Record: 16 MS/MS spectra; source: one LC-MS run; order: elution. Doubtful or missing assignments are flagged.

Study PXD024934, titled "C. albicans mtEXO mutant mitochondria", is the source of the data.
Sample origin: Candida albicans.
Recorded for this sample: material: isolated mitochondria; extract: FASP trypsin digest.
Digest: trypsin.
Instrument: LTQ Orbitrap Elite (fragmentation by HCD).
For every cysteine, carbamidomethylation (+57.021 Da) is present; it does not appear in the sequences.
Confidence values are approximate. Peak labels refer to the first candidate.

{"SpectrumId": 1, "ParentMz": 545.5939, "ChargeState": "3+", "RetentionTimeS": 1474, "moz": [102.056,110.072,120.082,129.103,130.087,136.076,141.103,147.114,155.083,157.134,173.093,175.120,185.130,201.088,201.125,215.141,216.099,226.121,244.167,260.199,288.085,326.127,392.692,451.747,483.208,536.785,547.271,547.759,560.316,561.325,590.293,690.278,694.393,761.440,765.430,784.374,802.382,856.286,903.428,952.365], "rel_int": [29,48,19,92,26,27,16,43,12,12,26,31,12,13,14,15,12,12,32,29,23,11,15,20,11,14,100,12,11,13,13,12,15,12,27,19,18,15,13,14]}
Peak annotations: 102.056 is imm. E; 129.103 is y1-H2O; 130.087 is y1-NH3; 147.114 is y1; 173.093 is a2; 201.088 is b2; 244.167 is y2; 690.278 is b6
Proposed sequence: AEDKMDVDEETKPK
Confidence in the match: more likely than not
Could also be: -

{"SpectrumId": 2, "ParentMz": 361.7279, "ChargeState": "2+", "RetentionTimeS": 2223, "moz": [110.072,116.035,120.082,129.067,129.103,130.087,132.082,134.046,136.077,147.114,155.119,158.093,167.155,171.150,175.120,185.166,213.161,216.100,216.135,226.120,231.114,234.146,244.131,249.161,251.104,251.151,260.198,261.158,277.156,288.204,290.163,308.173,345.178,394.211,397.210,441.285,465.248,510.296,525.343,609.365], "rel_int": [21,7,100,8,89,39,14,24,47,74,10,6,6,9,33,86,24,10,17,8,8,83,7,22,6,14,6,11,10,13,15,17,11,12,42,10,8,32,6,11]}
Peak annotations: none
Proposed sequence: unassigned

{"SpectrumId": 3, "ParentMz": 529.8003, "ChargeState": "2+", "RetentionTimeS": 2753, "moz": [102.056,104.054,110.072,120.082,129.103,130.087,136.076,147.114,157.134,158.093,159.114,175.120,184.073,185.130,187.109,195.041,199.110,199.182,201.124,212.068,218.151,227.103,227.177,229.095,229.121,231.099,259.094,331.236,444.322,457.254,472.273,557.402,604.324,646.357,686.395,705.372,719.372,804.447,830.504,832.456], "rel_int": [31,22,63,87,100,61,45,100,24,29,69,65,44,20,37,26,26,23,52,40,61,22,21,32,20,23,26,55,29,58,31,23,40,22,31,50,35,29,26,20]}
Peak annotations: 102.056 is imm. E; 129.103 is y1-H2O; 130.087 is y1-NH3; 147.114 is y1; 201.124 is y2-NH3; 212.068 is b2-NH3; 218.151 is y2; 229.095 is b2; 331.236 is y3; 444.322 is y4; 557.402 is y5; 830.504 is y8
Proposed sequence: NNGSEIILAK
Confidence in the match: highly likely
Could also be: -

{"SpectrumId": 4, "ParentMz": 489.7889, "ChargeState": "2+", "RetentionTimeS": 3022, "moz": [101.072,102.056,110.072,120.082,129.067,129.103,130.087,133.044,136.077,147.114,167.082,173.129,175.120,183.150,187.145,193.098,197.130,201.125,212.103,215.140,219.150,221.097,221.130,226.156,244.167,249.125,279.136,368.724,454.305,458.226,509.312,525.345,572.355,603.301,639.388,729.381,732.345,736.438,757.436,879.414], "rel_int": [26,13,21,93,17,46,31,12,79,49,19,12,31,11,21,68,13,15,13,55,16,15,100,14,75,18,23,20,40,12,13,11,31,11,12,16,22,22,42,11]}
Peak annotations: 102.056 is a1; 129.103 is y1-H2O; 130.087 is y1-NH3; 147.114 is y1; 215.140 is a2; 368.724 is y7++; 454.305 is y4; 525.345 is y5; 639.388 is y6; 736.438 is y7
Proposed sequence: EIPNAPPLK
Confidence in the match: highly likely
Could also be: -

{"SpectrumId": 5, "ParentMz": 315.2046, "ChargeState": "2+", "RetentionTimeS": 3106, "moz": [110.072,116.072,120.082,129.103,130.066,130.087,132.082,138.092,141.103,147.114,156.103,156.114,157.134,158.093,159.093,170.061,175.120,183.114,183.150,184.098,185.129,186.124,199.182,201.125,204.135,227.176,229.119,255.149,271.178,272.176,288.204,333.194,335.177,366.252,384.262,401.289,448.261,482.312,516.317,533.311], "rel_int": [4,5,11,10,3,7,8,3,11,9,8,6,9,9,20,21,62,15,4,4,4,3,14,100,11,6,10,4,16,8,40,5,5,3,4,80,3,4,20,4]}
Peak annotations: none
Proposed sequence: no peptide assigned

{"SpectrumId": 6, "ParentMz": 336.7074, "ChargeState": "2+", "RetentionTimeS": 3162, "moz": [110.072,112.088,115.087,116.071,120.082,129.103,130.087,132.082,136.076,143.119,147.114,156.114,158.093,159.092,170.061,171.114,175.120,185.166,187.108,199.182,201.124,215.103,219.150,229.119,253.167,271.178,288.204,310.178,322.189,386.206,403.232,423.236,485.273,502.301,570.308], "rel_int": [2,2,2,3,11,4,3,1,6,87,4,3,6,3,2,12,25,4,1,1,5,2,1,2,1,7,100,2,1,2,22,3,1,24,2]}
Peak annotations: 129.103 is y1-H2O; 130.087 is y1-NH3; 143.119 is a2; 147.114 is y1; 171.114 is b2; 386.206 is y4-NH3; 403.232 is y4; 485.273 is y5-NH3; 502.301 is y5
Proposed sequence: GIVAANK
Confidence in the match: less likely
Could also be: GVIAANK, less likely

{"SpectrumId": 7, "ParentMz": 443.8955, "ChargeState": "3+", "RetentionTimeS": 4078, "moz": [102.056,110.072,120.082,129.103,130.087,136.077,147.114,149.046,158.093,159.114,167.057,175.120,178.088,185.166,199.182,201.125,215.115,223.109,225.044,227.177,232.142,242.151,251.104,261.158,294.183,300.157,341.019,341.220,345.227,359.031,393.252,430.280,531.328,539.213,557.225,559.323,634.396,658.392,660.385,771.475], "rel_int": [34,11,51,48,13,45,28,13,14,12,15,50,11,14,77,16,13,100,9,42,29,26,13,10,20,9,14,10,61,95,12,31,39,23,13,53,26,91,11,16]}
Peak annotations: none
Proposed sequence: no peptide assigned

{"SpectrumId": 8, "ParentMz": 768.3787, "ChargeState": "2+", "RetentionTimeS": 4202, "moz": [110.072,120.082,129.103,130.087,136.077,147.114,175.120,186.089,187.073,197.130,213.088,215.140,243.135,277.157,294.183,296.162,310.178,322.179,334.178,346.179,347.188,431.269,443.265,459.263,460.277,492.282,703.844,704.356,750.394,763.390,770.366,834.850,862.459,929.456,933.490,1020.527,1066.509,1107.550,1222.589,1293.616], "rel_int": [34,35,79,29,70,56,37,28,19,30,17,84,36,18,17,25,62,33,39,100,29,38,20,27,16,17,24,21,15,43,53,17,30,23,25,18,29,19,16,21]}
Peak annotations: none
Proposed sequence: no reliable match

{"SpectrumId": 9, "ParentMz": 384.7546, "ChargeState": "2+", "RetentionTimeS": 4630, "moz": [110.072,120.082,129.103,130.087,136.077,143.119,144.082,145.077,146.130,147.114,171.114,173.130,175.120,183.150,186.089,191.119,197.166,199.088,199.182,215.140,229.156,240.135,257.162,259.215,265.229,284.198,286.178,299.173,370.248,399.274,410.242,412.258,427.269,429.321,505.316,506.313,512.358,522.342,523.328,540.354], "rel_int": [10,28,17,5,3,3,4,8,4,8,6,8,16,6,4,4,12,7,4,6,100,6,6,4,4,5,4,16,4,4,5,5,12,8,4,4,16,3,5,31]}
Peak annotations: none
Proposed sequence: not identified

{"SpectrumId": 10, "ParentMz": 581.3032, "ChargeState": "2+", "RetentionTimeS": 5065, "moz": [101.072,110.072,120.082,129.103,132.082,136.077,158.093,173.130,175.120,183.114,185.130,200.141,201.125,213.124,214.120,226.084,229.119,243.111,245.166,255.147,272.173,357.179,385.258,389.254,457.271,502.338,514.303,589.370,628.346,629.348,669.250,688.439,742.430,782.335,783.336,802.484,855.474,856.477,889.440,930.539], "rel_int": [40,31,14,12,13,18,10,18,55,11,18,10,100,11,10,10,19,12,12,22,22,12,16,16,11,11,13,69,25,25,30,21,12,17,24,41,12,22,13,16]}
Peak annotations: 101.072 is imm. Q; 158.093 is y1-NH3; 175.120 is y1; 226.084 is b2-H2O; 389.254 is y3; 502.338 is y4
Proposed sequence: NEQDATLTLR with an M+1 precursor
Confidence in the match: less likely
Could also be: SGGNSLWATLR, less likely

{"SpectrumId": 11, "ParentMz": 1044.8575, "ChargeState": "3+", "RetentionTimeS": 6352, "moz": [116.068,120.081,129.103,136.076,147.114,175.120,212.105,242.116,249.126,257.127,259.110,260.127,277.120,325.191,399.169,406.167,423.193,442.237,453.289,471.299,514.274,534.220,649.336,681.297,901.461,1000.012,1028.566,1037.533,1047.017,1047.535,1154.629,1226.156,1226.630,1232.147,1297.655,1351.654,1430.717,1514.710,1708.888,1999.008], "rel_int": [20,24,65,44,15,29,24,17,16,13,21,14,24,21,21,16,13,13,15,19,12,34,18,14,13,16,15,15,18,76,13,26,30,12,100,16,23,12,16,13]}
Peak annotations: none
Proposed sequence: none found

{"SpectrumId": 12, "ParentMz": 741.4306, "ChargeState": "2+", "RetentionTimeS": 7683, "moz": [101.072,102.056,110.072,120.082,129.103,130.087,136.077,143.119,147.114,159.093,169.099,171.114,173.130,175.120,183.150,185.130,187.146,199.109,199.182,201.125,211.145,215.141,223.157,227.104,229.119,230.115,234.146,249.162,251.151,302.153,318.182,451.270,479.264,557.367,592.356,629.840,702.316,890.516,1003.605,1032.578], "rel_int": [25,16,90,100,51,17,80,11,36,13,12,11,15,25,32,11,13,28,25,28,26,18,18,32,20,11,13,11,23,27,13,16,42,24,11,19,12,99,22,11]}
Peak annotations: 110.072 is imm. H; 136.077 is imm. Y; 175.120 is y1; 201.125 is a2; 229.119 is b2; 451.270 is a4; 479.264 is b4; 592.356 is b5; 890.516 is y8; 1003.605 is y9
Proposed sequence: DILHLPAYTILGR
Confidence in the match: more likely than not
Could also be: -

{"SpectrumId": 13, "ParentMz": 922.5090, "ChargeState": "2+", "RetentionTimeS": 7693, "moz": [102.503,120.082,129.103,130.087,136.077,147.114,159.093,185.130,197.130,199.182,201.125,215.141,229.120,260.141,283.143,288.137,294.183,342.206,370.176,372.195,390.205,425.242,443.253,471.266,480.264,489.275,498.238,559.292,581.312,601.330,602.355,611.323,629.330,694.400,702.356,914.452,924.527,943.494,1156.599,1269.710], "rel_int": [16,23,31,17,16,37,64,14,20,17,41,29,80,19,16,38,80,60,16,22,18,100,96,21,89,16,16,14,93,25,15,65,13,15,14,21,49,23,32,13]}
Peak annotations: none
Proposed sequence: none found

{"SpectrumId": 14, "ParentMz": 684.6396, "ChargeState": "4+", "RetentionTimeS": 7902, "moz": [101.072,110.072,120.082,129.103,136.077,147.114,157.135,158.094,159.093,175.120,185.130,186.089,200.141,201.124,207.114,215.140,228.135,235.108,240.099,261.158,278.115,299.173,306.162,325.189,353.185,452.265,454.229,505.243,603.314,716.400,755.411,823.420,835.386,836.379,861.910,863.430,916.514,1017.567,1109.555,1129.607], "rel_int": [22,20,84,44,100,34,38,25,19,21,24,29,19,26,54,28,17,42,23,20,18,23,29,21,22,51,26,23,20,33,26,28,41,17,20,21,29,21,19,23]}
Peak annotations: 110.072 is imm. H; 129.103 is y1-H2O; 136.077 is imm. Y; 147.114 is y1; 158.094 is a2; 186.089 is b2; 200.141 is y2-H2O; 201.124 is y2-NH3; 299.173 is b3; 452.265 is y4; 755.411 is b7; 1129.607 is y10
Proposed sequence: NAIVDKNPVISSAALISSYNLLPHAK
Confidence in the match: about even
Could also be: -

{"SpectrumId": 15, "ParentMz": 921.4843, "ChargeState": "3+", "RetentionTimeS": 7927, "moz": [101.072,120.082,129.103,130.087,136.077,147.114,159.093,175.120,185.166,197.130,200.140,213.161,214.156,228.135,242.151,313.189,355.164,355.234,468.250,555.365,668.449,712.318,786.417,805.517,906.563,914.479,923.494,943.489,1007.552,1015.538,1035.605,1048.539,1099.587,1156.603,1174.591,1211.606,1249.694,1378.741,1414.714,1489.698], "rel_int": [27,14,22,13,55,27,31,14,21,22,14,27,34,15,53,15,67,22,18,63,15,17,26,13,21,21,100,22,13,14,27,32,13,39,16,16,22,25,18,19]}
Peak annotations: none
Proposed sequence: no peptide assigned

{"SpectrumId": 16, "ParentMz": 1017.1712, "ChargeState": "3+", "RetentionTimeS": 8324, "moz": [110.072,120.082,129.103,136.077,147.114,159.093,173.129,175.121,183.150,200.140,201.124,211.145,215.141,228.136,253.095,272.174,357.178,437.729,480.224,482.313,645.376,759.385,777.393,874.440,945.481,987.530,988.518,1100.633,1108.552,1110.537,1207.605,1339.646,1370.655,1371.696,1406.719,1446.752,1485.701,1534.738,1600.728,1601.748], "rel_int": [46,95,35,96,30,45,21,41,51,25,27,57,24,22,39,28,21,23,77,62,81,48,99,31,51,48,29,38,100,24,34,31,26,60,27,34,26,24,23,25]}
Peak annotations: none
Proposed sequence: unassigned